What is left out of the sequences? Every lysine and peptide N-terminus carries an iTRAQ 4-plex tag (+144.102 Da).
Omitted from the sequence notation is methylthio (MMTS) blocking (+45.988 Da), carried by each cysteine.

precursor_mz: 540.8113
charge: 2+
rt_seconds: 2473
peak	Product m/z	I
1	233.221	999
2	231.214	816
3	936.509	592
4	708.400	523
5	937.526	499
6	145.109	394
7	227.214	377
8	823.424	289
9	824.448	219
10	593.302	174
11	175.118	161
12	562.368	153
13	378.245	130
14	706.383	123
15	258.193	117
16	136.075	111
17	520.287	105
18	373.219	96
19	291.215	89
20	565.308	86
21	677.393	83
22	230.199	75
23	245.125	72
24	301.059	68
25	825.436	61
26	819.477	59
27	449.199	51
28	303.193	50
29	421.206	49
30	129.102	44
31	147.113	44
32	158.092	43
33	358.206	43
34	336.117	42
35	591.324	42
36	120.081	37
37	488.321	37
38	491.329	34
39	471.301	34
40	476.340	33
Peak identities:
- 175.118: y1 +R
- 488.321: y4 +LLS
- 708.400: y6 +GY
- 823.424: y7 +D
- 258.193: b1 +L
- 373.219: b2 +D
- 593.302: b4 +GY
- 706.383: b5 +L
- 819.477: b6 +L
- 158.092: y1-NH3
- 245.125: y2-NH3
- 358.206: y3-NH3
- 471.301: y4-NH3
- 230.199: a1
- 565.308: a4
- 336.117: int(DGY)
- 449.199: int(DGYL)
- 136.075: Y immonium
- 145.109: intact tag
First choice: LDGYLLSR
P(correct): 0.99
Next best: none close
Elemental formula: C46[13C]3H81N12[15N]O14
Calculated mass: 1079.6097 Da
Share of listed intensity explained: 36%
Order not shown by the fragments: G3-Y4
Likely interfering peptide: LFDALSK (2+), giving y1 291.215, y2 378.245, y3 491.329, b3 520.287, y4 562.368, b4 591.324, y5 677.393

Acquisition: Species listed for the study: Triticum aestivum and Triticum turgidum subsp. durum. Conditions of this sample: material: wholemeal flour (grain); extract: total extractable protein (50% 1-propanol, Tris-HCl, DTT), tryptic peptides; itraq mix: control cultivar (114, 116) and ATI-silenced line (115, 117). Proteins were digested with trypsin. Which instrument? Q Exactive HF.